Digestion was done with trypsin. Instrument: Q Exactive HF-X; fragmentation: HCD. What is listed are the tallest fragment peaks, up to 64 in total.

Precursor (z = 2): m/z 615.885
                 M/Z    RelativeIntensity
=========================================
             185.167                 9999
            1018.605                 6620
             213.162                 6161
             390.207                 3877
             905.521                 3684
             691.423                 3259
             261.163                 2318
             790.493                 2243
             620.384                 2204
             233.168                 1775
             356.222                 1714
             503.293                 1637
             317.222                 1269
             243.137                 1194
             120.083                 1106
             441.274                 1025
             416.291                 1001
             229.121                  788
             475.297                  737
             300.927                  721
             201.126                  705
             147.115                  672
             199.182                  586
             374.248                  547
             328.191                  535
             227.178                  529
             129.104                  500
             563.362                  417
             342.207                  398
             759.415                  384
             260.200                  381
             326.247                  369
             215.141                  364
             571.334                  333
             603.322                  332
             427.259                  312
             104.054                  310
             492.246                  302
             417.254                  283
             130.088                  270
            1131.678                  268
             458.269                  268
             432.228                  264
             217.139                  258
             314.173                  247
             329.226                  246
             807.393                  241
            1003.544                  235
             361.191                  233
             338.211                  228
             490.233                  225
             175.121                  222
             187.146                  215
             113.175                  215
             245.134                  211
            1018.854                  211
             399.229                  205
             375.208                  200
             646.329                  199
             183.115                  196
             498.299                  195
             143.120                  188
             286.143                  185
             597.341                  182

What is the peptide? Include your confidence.
VILDVAGFVGIK, probability 99%

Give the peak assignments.
ion	m/z
y1	147.115
y2	260.200
y3	317.222
y4	416.291
y5	563.362
y6	620.384
y7	691.423
y8	790.493
y9	905.521
y10	1018.605
b2	213.162
b3	326.247
b4	441.274
y1-18	129.104
y1-17	130.088
a2	185.167
internal IL-28	199.182
internal LD-28	201.126
internal IL	227.178
internal LD	229.121
internal DVA	286.143
internal LDV	328.191
internal ILD	342.207
internal GFVG	361.191
internal VAGF	375.208
internal LDVA	399.229
internal FVGI	417.254
imm. F	120.083